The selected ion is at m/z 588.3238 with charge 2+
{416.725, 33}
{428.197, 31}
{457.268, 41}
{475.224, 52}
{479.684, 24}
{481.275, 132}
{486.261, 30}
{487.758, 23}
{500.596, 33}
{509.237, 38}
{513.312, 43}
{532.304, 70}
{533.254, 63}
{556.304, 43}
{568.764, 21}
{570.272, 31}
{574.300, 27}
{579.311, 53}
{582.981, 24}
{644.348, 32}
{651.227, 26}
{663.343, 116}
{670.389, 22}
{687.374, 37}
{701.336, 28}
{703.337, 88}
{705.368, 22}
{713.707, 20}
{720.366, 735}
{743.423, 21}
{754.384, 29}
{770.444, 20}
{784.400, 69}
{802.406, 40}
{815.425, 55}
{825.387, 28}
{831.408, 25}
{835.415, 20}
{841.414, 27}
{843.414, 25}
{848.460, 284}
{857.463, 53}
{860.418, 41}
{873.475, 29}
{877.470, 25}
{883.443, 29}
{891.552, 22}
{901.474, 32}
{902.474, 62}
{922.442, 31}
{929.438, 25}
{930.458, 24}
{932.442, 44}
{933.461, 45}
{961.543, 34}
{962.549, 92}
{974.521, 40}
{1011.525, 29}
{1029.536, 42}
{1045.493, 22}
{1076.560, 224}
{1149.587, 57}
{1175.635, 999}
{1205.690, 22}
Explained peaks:
532.304 → y(5)
663.343 → y(6) +M
720.366 → y(7) +G
848.460 → y(8) +K
961.543 → y(9) +I
481.275 → y(9)²⁺
1076.560 → y(10) +D
802.406 → b(8)
901.474 → b(9) +V
1029.536 → b(10) +Q
457.268 → y(4)-H2O
703.337 → y(7)-NH3
784.400 → b(8)-H2O
1011.525 → b(10)-H2O
873.475 → a(9)
579.311 → precursor-H2O²⁺
1175.635 → precursor
Potential peptides: {"VDIKGMGTVQK": "99%"}
Modifications: none | Chemical formula: C50H90N14O16S | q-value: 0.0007 | Taxon: Homo sapiens | Observed mass: 1174.633 Da

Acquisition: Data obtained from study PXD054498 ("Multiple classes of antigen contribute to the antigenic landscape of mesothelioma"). Material from Homo sapiens was analysed. The sample: material: pleural effusion cells; clinical group: epithelioid malignant pleural mesothelioma; extract: HLA class I peptides (W6/32 immunoprecipitation). No protease step here; the peptides were measured undigested. The spectra were recorded on Bruker Daltonics timsTOF series.